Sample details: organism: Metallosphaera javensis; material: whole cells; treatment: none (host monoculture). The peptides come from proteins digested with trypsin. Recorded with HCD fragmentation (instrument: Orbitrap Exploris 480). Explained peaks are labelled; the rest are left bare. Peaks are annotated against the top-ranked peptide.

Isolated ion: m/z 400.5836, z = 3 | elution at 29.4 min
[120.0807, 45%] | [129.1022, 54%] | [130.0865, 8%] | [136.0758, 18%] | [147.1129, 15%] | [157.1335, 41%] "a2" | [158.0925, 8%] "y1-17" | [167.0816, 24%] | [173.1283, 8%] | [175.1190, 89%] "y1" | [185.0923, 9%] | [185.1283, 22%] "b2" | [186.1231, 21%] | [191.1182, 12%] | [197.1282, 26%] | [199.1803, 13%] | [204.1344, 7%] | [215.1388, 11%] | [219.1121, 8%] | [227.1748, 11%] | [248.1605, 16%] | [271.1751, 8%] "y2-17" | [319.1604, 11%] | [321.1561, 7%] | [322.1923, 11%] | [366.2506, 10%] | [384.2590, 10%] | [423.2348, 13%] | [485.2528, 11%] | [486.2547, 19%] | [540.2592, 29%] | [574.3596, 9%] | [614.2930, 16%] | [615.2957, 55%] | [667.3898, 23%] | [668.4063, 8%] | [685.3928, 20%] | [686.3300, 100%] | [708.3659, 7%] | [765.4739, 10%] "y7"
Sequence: LAIHHIAGVLR
How sure: strong, 90%
Mass error: -0.7 ppm
Matched intensity: 21%
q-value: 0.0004
Neutral mass: 1198.729 Da